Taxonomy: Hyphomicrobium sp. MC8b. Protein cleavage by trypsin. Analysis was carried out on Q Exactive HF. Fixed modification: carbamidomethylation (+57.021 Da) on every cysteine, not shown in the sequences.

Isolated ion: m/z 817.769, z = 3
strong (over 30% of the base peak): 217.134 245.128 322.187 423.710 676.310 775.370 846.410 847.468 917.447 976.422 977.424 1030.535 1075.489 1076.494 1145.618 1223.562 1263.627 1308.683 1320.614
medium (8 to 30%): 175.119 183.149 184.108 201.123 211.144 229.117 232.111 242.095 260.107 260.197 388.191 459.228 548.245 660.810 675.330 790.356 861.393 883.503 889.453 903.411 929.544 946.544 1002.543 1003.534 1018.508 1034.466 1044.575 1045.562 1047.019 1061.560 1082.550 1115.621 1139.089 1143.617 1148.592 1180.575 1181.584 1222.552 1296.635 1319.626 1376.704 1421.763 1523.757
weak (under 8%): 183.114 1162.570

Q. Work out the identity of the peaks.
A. 917.447 is b9 | 1030.535 is b10 | 1308.683 is y11 | 1145.618 is y10 | 846.410 is b8 | 775.370 is b7 | 676.310 is b6 | 423.710 is b8²⁺ | 1421.763 is y12 | 1002.543 is a10 | 929.544 is y8 | 548.245 is b4 | 1143.617 is b11 | 459.228 is b9²⁺ | 1044.575 is y9 | 260.197 is y2 | 889.453 is a9 | 388.191 is b7²⁺ | 1115.621 is a11 | 1018.508 is b18²⁺ | 1139.089 is y21-H2O²⁺ | 1047.019 is b19²⁺

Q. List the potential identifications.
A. {"RFEDAGVAAIIYTDIERDGVLK": "99%"}

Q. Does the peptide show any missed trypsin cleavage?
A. 2, namely after R1 and R17.

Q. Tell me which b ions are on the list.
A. b4, b6, b7, b8, b9, b10, b11, b18 and b19.

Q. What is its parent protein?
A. 1-(5-phosphoribosyl)-5-[(5-phosphoribosylamino)methylideneamino] imidazole-4-carboxamide isomerase (hisA, A0A1I7NT73, Hyphomicrobium facile), residues 179 to 200; number of other genes with the same peptide: 1.

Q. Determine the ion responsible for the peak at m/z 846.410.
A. m/z 846.410 corresponds to b8, i.e. the first 8 residues (RFEDAGVA), charge 1+.